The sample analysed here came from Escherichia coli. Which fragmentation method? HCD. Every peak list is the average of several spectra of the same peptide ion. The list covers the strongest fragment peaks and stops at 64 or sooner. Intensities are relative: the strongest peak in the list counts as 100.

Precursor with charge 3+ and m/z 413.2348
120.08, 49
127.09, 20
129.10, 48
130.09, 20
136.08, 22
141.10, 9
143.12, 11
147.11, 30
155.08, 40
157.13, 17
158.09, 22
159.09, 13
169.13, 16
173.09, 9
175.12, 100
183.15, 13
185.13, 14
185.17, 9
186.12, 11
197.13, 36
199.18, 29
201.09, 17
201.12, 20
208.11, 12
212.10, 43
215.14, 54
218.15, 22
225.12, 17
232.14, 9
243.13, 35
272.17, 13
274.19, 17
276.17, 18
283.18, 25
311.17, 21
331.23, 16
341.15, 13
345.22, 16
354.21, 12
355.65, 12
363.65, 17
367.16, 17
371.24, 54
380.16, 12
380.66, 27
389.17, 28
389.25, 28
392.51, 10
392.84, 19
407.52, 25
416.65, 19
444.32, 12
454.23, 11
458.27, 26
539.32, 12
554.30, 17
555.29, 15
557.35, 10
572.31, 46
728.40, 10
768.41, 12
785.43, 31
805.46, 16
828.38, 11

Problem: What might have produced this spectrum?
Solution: ELIPGGVNSPVR (almost certain, 99%)

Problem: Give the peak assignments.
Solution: 175.12 [y1], 371.24 [y3], 215.14 [a2], 572.31 [y5], 212.10 [PGG internal], 243.13 [b2], 785.43 [y8], 458.27 [y4], 158.09 [y1-NH3], 311.17 [PGGV internal], 554.30 [y5-H2O], 225.12 [b2-H2O], 274.19 [y2], 555.29 [y5-NH3], 768.41 [y8-NH3], 354.21 [y3-NH3], 186.12 [y3²⁺], 728.40 [y7]

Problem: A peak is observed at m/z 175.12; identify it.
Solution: m/z 175.12: y1, the last residue (R), charge 1+.

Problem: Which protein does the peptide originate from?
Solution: Glutamate-1-semialdehyde 2,1-aminomutase (hemL, P23893), residues 13 to 24.

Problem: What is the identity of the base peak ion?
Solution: At m/z 175.12: y1, corresponding to the last residue (R), charge 1+.